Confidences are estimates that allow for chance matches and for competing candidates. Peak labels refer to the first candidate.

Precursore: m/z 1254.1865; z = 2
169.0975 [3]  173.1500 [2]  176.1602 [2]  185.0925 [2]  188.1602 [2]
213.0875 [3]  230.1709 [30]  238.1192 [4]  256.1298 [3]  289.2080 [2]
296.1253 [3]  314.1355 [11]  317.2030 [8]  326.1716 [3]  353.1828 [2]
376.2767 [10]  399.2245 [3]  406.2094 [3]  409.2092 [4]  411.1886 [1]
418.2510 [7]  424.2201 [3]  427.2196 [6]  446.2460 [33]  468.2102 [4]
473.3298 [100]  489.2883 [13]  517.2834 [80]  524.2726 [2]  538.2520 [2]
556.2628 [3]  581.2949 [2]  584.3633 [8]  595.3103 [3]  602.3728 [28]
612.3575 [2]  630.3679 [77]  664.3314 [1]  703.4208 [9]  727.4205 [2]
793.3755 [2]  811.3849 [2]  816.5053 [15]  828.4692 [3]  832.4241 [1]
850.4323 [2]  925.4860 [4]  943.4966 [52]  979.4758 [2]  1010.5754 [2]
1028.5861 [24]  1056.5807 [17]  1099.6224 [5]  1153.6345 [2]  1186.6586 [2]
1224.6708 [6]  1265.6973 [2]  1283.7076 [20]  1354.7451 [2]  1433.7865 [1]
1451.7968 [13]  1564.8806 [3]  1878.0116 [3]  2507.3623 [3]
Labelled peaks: 169.0975 internal PA; 185.0925 internal PS; 213.0875 internal PD; 230.1709 whole tag; 238.1192 internal APS-H2O; 256.1298 internal APS; 289.2080 a1; 296.1253 internal PTD-H2O; 314.1355 internal PTD; 317.2030 b1; 326.1716 internal DLP; 353.1828 internal PAPS; 376.2767 y1; 418.2510 a2; 424.2201 internal PAPSA; 427.2196 internal LPTD; 446.2460 b2; 468.2102 internal PSAPD; 473.3298 y2; 489.2883 a3; 517.2834 b3; 524.2726 internal PTDLP; 556.2628 internal PDLTE; 581.2949 internal PSAPDL; 584.3633 y3-H2O; 595.3103 internal PTDLPA; 602.3728 y3; 612.3575 b4-H2O; 630.3679 b4; 703.4208 y4; 727.4205 b5; 816.5053 y5; 828.4692 b6; 925.4860 b7-H2O; 943.4966 b7; 1010.5754 y7-H2O; 1028.5861 y7; 1056.5807 b8; 1099.6224 y8; 1153.6345 b9; 1186.6586 y9; 1224.6708 b10; 1265.6973 y10-H2O; 1283.7076 y10; 1354.7451 y11; 1433.7865 y12-H2O; 1451.7968 y12; 1564.8806 y13; 1878.0116 y16; 2507.3623 prec
Potential peptides:
1. [+229.1629]-SEALPTDLPAPSAPDLTEPK[+229.1629] (99%)
Mods: a TMT 6/10/11-plex tag on the N-terminus and a TMT 6/10/11-plex tag on K20; Intensity explained: 96%; Cleavages seen: 18 of 19; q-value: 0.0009; Species: Homo sapiens

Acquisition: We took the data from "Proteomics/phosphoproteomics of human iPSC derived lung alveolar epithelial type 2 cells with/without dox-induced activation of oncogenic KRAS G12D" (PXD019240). The sample derives from Homo sapiens. Sample conditions: strain: iPSC line with NKX2-1 GFP and SFTPC tdTomato reporters; material: iPSC-derived alveolar epithelial type 2 cells; genotype: doxycycline-inducible KRAS G12D in AAVS1; extract: whole proteome; tmt mix: doxycycline vs vehicle. Proteins were digested with trypsin. Run on Q Exactive HF-X. Fragments with a clear isotope pattern were recalculated as singly charged ions.